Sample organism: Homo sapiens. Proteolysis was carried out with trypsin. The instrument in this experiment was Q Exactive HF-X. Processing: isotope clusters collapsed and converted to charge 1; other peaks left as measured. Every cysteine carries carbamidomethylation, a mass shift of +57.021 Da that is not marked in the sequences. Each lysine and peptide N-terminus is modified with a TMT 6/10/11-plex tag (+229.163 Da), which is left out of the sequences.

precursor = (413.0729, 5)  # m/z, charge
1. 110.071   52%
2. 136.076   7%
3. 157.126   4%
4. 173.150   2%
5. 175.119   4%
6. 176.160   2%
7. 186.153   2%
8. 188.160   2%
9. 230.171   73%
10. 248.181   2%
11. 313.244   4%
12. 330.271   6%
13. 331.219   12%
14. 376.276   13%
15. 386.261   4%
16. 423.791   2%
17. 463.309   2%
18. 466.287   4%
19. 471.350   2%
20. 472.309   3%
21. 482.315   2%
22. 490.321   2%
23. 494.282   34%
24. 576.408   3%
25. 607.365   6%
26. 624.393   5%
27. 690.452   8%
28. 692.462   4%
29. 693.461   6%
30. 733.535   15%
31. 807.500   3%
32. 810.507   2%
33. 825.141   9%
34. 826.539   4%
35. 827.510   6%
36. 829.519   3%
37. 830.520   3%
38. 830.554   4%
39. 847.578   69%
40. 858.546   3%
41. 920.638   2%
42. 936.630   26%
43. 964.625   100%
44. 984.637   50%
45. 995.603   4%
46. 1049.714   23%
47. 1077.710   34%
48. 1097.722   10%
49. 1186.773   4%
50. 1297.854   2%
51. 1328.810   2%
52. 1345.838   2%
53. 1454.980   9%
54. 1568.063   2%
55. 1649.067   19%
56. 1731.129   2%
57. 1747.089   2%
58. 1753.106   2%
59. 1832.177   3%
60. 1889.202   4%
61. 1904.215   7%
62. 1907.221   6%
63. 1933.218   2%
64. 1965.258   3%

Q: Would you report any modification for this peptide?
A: No modification to report.

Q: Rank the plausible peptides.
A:
1) TYLKLHNKK (0.99)

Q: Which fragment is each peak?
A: 110.071 -> imm H, 136.076 -> imm Y, 230.171 -> whole tag, 331.219 -> b1, 376.276 -> y1, 466.287 -> a2, 471.350 -> int(LK), 472.309 -> int(NK), 494.282 -> b2, 607.365 -> b3, 733.535 -> y2, 830.554 -> y3-NH3, 847.578 -> y3, 936.630 -> a4, 964.625 -> b4, 984.637 -> y4, 1049.714 -> a5, 1077.710 -> b5, 1097.722 -> y5, 1328.810 -> b7, 1454.980 -> y6, 1568.063 -> y7, 1731.129 -> y8

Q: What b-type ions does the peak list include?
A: b1, b2, b3, b4, b5 and b7.

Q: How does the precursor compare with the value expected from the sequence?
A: The mass error is 0.0 ppm, as the calculated m/z is 413.0729.